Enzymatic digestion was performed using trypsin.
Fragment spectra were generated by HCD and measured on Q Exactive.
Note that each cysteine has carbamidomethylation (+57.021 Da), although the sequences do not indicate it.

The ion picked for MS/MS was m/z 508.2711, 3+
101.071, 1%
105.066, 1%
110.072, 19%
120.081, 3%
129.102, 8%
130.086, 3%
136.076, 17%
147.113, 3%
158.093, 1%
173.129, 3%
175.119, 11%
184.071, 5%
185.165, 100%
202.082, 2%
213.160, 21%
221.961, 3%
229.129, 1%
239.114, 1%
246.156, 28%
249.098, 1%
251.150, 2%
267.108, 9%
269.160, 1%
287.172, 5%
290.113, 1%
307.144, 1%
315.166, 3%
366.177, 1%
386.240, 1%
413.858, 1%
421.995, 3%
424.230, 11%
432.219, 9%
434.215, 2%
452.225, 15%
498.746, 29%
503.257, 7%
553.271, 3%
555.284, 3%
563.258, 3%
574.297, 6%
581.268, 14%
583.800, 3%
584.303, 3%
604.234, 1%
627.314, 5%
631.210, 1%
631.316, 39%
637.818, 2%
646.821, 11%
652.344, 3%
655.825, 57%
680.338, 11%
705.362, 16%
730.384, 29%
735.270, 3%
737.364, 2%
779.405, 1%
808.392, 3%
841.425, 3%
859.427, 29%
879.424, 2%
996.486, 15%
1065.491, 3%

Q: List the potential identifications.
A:
1) LVGSGLHEVGAAGEAR - high, 99%

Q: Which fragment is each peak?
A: a(2) = 185.165; y(14)^2 = 655.825; y(7) = 631.316; y(9) = 859.427; y(8) = 730.384; y(10)^2 = 498.746; y(2) = 246.156; b(2) = 213.160; immonium H = 110.072; y(15)^2 = 705.362; y(10) = 996.486; y(14)-18^2 = 646.821; y(1) = 175.119; int(HE) = 267.108; y(4) = 432.219; y(5) = 503.257; y(6) = 574.297; int(GSG-18) = 184.071; y(13)^2 = 627.314; y(12)^2+i = 584.303; y(12)^2 = 583.800; y(11)^2 = 555.284; int(GSGL) = 315.166; int(GSG) = 202.082; int(LH) = 251.150; int(HE-18) = 249.098; int(HEV) = 366.177; y(1)-17 = 158.093; y(2)-17 = 229.129; int(HE-28) = 239.114